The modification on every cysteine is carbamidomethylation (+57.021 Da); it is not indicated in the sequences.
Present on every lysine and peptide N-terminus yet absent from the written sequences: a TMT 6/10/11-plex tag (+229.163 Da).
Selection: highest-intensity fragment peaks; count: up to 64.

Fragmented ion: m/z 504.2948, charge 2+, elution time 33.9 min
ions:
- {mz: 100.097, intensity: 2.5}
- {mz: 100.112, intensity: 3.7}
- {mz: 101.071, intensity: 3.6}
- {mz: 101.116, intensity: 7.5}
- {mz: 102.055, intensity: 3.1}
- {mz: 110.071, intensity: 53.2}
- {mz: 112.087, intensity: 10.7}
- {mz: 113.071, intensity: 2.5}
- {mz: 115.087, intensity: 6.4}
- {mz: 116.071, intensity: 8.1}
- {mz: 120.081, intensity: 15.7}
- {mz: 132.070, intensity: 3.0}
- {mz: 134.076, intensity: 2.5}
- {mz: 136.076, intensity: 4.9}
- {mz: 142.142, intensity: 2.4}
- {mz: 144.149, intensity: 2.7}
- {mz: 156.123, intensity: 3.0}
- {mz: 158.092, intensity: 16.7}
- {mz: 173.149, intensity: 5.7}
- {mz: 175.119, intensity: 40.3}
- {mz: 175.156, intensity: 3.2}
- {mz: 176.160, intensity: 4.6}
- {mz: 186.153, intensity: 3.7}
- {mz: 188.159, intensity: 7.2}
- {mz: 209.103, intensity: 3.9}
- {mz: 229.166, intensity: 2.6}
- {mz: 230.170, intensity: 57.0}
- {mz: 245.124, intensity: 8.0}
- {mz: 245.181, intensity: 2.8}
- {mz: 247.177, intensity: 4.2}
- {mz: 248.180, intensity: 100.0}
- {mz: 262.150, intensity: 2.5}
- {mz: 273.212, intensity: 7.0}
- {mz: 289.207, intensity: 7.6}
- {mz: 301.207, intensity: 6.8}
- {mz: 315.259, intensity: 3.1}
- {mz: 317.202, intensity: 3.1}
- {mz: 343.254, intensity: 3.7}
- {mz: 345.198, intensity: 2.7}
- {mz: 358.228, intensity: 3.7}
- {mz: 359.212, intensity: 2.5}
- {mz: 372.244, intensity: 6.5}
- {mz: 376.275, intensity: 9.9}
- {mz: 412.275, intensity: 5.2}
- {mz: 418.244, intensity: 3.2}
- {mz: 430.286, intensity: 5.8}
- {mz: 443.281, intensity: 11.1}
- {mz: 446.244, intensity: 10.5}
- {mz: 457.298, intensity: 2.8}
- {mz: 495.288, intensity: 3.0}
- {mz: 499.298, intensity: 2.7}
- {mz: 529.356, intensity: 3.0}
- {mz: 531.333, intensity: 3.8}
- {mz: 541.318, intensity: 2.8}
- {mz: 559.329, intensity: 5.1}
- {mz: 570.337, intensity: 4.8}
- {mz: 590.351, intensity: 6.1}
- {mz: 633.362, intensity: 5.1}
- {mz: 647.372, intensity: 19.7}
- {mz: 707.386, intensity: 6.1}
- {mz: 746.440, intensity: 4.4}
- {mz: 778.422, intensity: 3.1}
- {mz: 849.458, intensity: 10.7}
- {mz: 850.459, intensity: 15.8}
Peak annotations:
175.119,y1
262.150,y2
418.244,y4
707.386,y7
301.207,b1
372.244,b2
443.281,b3
590.351,b4
647.372,b5
746.440,b6
158.092,y1-NH3
245.124,y2-NH3
273.212,a1
495.288,precursor-H2O 2+
112.087,Imm-R-NH3
120.081,Imm-F
230.170,tag ion
Likeliest peptide: AAAFGVSR (near certain, 99%)
Modified residues: only the fixed ones | Mass error: -1.2 ppm | Backbone bonds with an ion: 7 of 7 | Source protein: Trifunctional enzyme subunit beta, mitochondrial (HADHB, A0A669CWK3) | Protein positions: 223-230 | Neutral mass: 1006.575 Da

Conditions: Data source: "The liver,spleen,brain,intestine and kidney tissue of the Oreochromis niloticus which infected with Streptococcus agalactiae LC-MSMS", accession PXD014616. The sample material stems from Oreochromis niloticus niloticus. Conditions of this sample: fraction: 10. Proteolysis: trypsin. Mass spectrometer Q Exactive, fragmentation HCD.